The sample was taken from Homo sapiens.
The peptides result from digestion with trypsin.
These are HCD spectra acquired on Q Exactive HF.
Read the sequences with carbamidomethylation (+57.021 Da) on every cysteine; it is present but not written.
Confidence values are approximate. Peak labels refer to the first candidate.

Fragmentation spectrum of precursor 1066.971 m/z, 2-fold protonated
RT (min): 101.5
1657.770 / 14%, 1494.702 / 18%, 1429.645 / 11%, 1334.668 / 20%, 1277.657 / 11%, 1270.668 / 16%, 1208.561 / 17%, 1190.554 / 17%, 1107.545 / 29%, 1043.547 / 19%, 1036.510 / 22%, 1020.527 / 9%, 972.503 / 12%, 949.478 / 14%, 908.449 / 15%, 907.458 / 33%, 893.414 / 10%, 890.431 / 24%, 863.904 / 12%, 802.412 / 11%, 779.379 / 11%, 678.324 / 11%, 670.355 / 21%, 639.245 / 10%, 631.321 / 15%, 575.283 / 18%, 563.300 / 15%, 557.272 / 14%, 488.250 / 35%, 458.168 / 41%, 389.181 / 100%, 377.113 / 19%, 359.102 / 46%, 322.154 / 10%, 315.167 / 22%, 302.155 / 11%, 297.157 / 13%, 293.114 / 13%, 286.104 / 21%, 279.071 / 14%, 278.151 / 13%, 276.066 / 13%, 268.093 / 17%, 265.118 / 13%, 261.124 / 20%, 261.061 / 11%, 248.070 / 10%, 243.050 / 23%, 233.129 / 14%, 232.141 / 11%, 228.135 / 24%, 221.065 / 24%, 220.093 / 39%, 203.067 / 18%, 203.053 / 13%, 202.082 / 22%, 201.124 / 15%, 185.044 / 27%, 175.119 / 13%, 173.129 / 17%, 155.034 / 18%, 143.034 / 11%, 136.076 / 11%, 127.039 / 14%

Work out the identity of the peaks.
136.076: Imm-Y; 175.119: y1; 228.135: int GGI; 248.070: a2; 276.066: b2; 322.154: y2; 359.102: b3-H2O; 377.113: b3; 458.168: b4-H2O; 563.300: y4; 639.245: b5; 678.324: y5; 779.379: y6; 949.478: y8; 1036.510: y9; 1043.547: y10-CH4SO; 1107.545: y10; 1270.668: y13-CH4SO; 1277.657: y12; 1334.668: y13; 1494.702: y14; 1657.770: y15

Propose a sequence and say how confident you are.
N[+0.9840]CTVYCGGIASGLTDQLM[+15.9949]R
Chance of being right: 0.99